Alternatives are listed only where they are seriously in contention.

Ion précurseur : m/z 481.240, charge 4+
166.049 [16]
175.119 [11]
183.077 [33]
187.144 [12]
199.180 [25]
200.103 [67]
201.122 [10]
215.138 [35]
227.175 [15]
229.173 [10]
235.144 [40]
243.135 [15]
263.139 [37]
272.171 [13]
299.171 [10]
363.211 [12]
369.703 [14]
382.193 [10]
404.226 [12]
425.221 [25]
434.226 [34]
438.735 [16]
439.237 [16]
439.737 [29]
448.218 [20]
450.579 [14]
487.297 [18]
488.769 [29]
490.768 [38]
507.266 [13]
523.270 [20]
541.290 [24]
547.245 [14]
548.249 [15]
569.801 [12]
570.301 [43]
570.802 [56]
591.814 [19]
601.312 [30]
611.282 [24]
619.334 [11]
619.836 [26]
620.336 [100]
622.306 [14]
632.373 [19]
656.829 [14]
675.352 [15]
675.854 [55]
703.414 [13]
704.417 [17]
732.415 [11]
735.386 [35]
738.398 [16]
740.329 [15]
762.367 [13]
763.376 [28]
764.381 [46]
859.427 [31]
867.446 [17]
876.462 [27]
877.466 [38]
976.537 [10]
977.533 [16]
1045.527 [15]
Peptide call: KN(deam)GFYETTLEGGHSKPR
Reliability: fairly high, 95%
PTMs: deamidation on N2
Theoretical neutral mass: 1920.9330 Da
Explained intensity: 22%
Cleavages seen: 10 of 16
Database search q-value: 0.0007
Protein match: L-aspartate oxidase (nadB, O66973)
Residues: 113-129
Order not shown by the fragments: K1-F4, G11-H13, S14-K15
Interpreted peaks:
166.049 [16] <unassigned>
175.119 [11] <y1>
183.077 [33] <unassigned>
187.144 [12] <unassigned>
199.180 [25] <unassigned>
200.103 [67] <unassigned>
201.122 [10] <unassigned>
215.138 [35] <unassigned>
227.175 [15] <unassigned>
229.173 [10] <unassigned>
235.144 [40] <y4-H2O++>
243.135 [15] <unassigned>
263.139 [37] <unassigned>
272.171 [13] <y2>
299.171 [10] <unassigned>
363.211 [12] <unassigned>
369.703 [14] <y7++>
382.193 [10] <unassigned>
404.226 [12] <unassigned>
425.221 [25] <y8-H2O++>
434.226 [34] <y8++>
438.735 [16] <unassigned>
439.237 [16] <unassigned>
439.737 [29] <unassigned>
448.218 [20] <b4>
450.579 [14] <unassigned>
487.297 [18] <y4>
488.769 [29] <unassigned>
490.768 [38] <y9++>
507.266 [13] <unassigned>
523.270 [20] <unassigned>
541.290 [24] <y10++>
547.245 [14] <unassigned>
548.249 [15] <unassigned>
569.801 [12] <unassigned>
570.301 [43] <unassigned>
570.802 [56] <unassigned>
591.814 [19] <y11++>
601.312 [30] <unassigned>
611.282 [24] <b5>
619.334 [11] <unassigned>
619.836 [26] <unassigned>
620.336 [100] <unassigned>
622.306 [14] <unassigned>
632.373 [19] <unassigned>
656.829 [14] <unassigned>
675.352 [15] <unassigned>
675.854 [55] <unassigned>
703.414 [13] <unassigned>
704.417 [17] <unassigned>
732.415 [11] <unassigned>
735.386 [35] <unassigned>
738.398 [16] <y7>
740.329 [15] <b6>
762.367 [13] <unassigned>
763.376 [28] <unassigned>
764.381 [46] <unassigned>
859.427 [31] <unassigned>
867.446 [17] <y8>
876.462 [27] <unassigned>
877.466 [38] <unassigned>
976.537 [10] <unassigned>
977.533 [16] <unassigned>
1045.527 [15] <unassigned>

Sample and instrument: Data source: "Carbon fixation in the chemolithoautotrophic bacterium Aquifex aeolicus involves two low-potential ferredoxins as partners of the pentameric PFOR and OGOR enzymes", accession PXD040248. Species: Aquifex aeolicus. The digestion used trypsin. The spectra come from Q Exactive, and fragmentation was by HCD.